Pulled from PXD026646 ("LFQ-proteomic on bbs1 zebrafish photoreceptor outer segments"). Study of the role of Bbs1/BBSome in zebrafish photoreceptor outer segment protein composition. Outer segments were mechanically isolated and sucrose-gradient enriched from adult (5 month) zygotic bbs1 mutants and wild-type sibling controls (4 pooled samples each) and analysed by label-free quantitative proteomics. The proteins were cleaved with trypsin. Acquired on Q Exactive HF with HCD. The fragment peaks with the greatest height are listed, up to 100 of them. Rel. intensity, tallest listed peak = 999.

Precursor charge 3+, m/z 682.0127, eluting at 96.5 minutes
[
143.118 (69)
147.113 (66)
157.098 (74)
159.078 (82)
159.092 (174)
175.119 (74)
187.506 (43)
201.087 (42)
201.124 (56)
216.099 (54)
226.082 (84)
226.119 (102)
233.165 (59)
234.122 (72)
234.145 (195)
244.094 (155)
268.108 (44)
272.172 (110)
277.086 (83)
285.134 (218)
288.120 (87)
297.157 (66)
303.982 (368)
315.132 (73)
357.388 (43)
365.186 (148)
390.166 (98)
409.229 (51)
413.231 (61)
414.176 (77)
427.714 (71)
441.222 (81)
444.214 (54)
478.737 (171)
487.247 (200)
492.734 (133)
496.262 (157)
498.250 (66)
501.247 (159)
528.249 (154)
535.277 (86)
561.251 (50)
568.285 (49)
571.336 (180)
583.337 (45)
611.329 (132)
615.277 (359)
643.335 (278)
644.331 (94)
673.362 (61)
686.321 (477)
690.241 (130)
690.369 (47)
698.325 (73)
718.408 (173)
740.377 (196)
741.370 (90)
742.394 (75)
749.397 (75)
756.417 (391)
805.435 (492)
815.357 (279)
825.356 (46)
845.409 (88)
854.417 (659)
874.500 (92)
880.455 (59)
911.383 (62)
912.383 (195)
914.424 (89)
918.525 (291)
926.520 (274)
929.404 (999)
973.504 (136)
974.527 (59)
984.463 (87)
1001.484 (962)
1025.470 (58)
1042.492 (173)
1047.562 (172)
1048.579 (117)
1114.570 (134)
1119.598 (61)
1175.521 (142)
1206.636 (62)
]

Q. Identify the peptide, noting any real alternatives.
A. FHEFLGNSWGILFSHPR [0.99]

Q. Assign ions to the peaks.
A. imm(W) at 159.092, y1 at 175.119, y2 at 272.172, b2 at 285.134, y3 at 409.229, b3 at 414.176, y4 at 496.262, b4 at 561.251, y5 at 643.335, y13(2+) at 742.394, y6 at 756.417, b7 at 845.409, y15(2+) at 880.455, b8-18 at 914.424, y8 at 926.520, b10 at 1175.521
Likely interfering peptide: GVFHGIENFINEASYMSK/3 at m/z 681.66, with y1 at 147.113, b2 at 157.098, y2 at 234.145, y3 at 365.186, b4 at 441.222, b5 at 498.250, y4 at 528.249, b6 at 611.329, y6 at 686.321, b7 at 740.377, y7 at 815.357, b8 at 854.417, y8 at 929.404, b9 at 1001.484, y9 at 1042.492, b10 at 1114.570